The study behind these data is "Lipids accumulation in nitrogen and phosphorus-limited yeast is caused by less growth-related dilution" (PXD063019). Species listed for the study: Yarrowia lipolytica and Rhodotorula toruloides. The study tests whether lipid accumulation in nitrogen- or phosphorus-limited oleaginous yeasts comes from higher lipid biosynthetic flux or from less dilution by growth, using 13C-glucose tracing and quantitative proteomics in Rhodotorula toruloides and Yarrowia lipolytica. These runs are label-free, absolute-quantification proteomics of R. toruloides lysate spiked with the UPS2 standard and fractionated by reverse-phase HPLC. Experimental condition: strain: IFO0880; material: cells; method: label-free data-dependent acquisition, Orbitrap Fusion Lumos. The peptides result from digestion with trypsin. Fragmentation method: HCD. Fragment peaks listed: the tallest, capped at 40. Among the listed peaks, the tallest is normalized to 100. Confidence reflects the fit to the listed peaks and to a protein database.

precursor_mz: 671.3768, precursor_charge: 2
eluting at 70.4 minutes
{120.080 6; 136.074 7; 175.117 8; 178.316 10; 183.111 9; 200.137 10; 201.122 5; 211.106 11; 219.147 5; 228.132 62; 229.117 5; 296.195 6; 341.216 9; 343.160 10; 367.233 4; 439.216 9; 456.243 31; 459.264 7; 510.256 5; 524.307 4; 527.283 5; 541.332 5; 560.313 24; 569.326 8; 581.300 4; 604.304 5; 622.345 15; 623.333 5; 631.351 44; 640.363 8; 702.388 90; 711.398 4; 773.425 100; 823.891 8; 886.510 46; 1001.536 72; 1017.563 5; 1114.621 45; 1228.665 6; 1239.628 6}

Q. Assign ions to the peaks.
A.
175.117 → y1+ +R
459.264 → y4+ +NGL
560.313 → y5+ +T
631.351 → y6+ +A
702.388 → y7+ +A
773.425 → y8+ +A
886.510 → y9+ +L
1001.536 → y10+ +D
1114.621 → y11+ +L
1228.665 → y12+ +N
228.132 → b2+ +LN
341.216 → b3+ +L
456.243 → b4+ +D
569.326 → b5+ +L
640.363 → b6+ +A
711.398 → b7+ +A
211.106 → b2-NH3+
439.216 → b4-NH3+
622.345 → b6-H2O+
623.333 → b6-NH3+
200.137 → a2+
541.332 → a5+
201.122 → int. LD-CO
229.117 → int. LD
343.160 → int. NLD

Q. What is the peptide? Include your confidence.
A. LNLDLAAATNGLR
Posterior probability: 99%
Alternatives: none found

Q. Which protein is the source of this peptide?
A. FGENESH: predicted gene_6.509 protein (FGENESH: predicted gene_6.509, A0A0K3CKI8, Rhodotorula toruloides), residues 513 to 525 (other genes whose proteins hold it: 1).

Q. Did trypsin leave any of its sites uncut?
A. No missed sites.

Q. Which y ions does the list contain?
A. y1, y4, y5, y6, y7, y8, y9, y10, y11 and y12.